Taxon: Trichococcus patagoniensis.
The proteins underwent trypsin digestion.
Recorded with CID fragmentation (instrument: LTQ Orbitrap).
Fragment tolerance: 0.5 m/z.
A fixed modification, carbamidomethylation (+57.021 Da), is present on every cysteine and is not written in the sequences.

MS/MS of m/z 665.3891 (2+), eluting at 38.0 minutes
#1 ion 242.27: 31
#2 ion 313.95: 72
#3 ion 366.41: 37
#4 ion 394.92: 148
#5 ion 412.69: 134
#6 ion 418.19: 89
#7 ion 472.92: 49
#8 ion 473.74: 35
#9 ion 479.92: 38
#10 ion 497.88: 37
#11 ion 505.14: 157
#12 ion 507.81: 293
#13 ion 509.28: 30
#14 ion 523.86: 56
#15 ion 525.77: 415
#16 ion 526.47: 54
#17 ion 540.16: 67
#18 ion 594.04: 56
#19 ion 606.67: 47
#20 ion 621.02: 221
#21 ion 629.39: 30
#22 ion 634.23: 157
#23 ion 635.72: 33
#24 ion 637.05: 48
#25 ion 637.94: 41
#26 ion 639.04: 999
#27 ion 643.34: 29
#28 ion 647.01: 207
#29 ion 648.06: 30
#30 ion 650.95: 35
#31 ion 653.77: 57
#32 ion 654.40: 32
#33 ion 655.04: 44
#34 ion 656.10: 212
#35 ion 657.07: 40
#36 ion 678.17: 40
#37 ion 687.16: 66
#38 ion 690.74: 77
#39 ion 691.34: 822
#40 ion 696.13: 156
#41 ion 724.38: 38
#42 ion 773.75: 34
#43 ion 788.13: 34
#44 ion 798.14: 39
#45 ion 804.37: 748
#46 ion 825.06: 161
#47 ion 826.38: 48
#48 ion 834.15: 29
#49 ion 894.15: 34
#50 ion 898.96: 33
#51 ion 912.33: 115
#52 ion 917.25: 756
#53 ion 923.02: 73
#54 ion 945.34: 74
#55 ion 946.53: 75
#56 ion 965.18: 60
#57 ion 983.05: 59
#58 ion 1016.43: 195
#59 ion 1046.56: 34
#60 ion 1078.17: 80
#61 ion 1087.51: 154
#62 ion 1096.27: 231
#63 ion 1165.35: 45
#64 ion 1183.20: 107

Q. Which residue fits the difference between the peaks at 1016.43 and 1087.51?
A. The separation is 71.08, consistent with alanine (A) at residue mass 71.04.

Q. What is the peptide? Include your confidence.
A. ELAVILGESALSK
Conf.: 0.99
Runners-up: n/a

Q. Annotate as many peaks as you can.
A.
418.19: y4
505.14: y5
634.23: y6
691.34: y7
804.37: y8
917.25: y9
1016.43: y10
1087.51: y11
313.95: b3
639.04: b6
696.13: b7
912.33: b9
1096.27: b11
394.92: b4-H2O
678.17: b7-H2O
1165.35: b12-H2O
656.10: parent-H2O++